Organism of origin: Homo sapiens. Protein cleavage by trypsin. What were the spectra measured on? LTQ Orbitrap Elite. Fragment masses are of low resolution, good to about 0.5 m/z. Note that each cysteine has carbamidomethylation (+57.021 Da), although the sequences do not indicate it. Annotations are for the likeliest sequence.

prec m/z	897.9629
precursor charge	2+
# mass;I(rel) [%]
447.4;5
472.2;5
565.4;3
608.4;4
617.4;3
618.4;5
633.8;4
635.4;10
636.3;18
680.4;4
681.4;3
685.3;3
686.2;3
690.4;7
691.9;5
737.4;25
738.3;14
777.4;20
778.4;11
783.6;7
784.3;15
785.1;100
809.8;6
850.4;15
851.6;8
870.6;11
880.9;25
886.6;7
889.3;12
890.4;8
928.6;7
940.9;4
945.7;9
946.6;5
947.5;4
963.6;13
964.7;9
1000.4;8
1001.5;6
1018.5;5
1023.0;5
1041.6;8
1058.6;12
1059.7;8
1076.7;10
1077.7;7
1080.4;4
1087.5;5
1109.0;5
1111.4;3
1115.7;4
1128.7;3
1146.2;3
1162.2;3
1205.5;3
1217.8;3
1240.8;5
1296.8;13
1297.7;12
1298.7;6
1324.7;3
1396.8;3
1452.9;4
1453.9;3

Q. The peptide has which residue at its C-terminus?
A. Lysine [K].

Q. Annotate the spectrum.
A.
  565.4 y5
  680.4 y6
  737.4 y7
  738.3 y7 isotope
  783.6 y15^2+
  850.4 y8
  851.6 y8 isotope
  889.3 precursor-H2O^2+
  928.6 b9-NH3
  945.7 b9
  963.6 y9
  964.7 y9 isotope
  1041.6 b10-NH3
  1058.6 b10
  1076.7 y10
  1077.7 y10 isotope
  1115.7 b11
  1296.8 y12
  1297.7 y12 isotope
  1452.9 y14
  1453.9 y14 isotope

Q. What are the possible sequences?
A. NDLGVGYLLIGDNDNAK[+4.0251] - high

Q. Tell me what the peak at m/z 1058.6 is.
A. What appears at m/z 1058.6 is b10, namely the first 10 residues (NDLGVGYLLI), charge 1+.

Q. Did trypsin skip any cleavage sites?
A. No.